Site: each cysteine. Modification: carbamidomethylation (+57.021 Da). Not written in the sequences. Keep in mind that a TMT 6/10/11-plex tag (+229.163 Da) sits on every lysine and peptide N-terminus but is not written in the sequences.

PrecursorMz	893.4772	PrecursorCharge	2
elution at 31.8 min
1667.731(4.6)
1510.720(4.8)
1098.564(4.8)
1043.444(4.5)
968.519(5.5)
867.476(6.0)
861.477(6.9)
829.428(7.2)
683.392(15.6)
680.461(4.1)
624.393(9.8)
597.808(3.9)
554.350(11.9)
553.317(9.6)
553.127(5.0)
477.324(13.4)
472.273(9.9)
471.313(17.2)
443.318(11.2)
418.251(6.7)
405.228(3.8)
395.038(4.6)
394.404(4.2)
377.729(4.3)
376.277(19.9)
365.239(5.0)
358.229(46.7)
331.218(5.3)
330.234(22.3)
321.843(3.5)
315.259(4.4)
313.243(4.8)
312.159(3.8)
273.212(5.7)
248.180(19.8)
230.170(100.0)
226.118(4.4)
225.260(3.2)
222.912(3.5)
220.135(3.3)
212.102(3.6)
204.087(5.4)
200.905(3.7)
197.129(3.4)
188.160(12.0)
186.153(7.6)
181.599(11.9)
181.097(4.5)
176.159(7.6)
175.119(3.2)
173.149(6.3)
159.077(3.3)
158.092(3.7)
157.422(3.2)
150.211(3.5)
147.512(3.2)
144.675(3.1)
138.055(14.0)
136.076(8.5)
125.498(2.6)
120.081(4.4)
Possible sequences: {"QLM(+15.99)EATNEFTK": "high, 99%"}
PTMs: oxidation on M3; Formula: C72[13C]8H130N16[15N]2O25S; Observed mass: 1784.940 Da; Residues the ladder does not order: M3-A5, N7-E8
Fragment annotation:
m/z 376.28: y1 +K
m/z 477.32: y2 +T
m/z 624.39: y3 +F
m/z 867.48: y5 +NE
m/z 968.52: y6 +T
m/z 358.23: b1 +Q
m/z 471.31: b2 +L
m/z 554.35: b3-CH4SO
m/z 683.39: b4-CH4SO
m/z 1098.56: b8-CH4SO
m/z 330.23: a1
m/z 443.32: a2
m/z 861.48: precursor-CH4SO^2
m/z 120.08: F immonium
m/z 230.17: cleaved tag

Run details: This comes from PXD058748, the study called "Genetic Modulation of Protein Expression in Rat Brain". The biological material was derived from Rattus norvegicus. Sample conditions: material: whole brain. The enzyme used for digestion was trypsin. Precursors were fragmented using HCD; instrument: Orbitrap Fusion.